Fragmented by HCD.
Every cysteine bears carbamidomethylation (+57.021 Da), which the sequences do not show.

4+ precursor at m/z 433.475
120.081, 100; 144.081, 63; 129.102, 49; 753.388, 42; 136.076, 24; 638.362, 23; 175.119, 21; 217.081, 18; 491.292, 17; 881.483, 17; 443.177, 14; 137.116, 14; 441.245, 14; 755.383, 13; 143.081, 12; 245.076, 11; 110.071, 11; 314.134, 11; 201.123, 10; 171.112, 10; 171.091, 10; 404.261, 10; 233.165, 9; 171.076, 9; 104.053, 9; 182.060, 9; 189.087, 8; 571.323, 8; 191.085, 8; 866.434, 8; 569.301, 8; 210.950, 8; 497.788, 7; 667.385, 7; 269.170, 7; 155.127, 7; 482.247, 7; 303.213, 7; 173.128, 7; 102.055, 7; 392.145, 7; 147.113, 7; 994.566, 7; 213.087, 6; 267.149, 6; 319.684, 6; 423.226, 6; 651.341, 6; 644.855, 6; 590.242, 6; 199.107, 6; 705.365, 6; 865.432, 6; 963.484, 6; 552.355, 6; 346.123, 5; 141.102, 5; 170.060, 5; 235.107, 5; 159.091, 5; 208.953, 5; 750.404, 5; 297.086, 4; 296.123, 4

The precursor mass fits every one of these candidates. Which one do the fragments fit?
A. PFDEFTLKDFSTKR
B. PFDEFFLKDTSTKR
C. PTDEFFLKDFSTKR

C

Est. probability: 99%
Assignments: 120.081 = imm F, 753.388 = y6, 638.362 = y5, 175.119 = y1, 217.081 = int. TD, 491.292 = y4, 881.483 = y7, 443.177 = b4, 441.245 = y7 2+, 245.076 = int. DE, 314.134 = b3, 171.112 = a2, 404.261 = y3, 171.076 = int. ST-H2O, 189.087 = int. ST, 571.323 = y9 2+, 497.788 = y8 2+, 303.213 = y2, 102.055 = imm E, 392.145 = int. DEF, 994.566 = y8, 319.684 = y5 2+, 644.855 = y10 2+, 590.242 = b5, 199.107 = b2, 346.123 = int. TDE, 235.107 = int. FS, 296.123 = b3-H2O